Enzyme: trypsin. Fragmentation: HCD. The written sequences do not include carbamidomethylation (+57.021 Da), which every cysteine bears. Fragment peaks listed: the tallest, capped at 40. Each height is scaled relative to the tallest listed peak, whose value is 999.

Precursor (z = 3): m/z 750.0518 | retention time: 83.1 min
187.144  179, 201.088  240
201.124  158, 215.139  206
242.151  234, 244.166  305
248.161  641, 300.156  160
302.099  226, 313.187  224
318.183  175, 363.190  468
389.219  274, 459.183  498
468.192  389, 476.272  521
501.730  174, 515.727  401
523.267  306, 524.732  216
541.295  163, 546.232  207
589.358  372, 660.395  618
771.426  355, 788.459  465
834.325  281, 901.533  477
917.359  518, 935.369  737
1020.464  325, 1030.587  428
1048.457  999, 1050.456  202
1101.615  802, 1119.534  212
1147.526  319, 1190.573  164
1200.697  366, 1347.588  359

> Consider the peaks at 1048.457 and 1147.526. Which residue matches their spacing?
The difference is 99.069, which corresponds to valine (V), residue mass 99.068.

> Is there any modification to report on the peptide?
No, none to report.

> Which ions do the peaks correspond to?
248.161 is y2 +TK, 363.190 is y3 +D, 476.272 is y4 +L, 589.358 is y5 +L, 660.395 is y6 +A, 788.459 is y7 +Q, 901.533 is y8 +L, 1030.587 is y9 +E, 1101.615 is y10 +A, 1200.697 is y11 +V, 546.232 is b4, 834.325 is b6 +CQ, 935.369 is b7 +T, 468.192 is b7++, 1048.457 is b8 +L, 524.732 is b8++, 1147.526 is b9 +V, 1347.588 is b11 +AE, 771.426 is y7-NH3, 917.359 is b7-H2O, 459.183 is b7-H2O++, 515.727 is b8-H2O++, 1020.464 is a8, 1119.534 is a9, 187.144 is int(TL-CO), 201.088 is int(AE), 215.139 is int(TL), 242.151 is int(LQ), 300.156 is int(VAE), 313.187 is int(LQA)

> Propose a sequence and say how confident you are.
MREECQTLVAELQALLDTK - 99%